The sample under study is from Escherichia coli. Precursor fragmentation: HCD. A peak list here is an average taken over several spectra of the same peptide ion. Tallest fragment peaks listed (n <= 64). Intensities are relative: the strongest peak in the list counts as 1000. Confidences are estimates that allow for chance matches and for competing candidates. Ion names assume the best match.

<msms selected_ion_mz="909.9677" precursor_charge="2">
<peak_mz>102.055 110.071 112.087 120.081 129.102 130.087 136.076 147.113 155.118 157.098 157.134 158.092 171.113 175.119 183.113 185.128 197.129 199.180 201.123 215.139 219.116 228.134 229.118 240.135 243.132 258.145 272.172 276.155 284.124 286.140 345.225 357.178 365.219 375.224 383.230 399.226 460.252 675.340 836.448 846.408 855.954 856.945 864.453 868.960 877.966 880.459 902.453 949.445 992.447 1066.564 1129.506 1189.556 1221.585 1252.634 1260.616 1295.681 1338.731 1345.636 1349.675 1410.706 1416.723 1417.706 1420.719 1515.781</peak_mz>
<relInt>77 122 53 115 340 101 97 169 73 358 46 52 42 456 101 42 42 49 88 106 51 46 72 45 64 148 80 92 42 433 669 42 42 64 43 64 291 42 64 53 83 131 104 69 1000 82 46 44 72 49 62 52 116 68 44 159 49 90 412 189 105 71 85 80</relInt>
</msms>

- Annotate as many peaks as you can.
  - E immonium, 102.055
- a2, 129.102
- y1-17, 130.087
- y1, 147.113
- b2, 157.098
- a3, 258.145
- y2, 276.155
- b3, 286.140
- y3, 375.224
- b4, 399.226
- y13(2+), 675.340
- b12, 1189.556
- y12, 1252.634
- b14, 1345.636
- y13, 1349.675
- y14, 1420.719
- y15-18, 1515.781

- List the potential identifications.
  GVELAPGESVPMVGVVEK with a sodium ion in place of a proton (+21.982 Da) (unlocalised) (confidence 0.99)

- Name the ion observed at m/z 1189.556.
  The signal at m/z 1189.556 is annotated b12: the first 12 residues (GVELAPGESVPM), charge 1+.

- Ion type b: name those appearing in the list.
  b2, b3, b4, b12 and b14.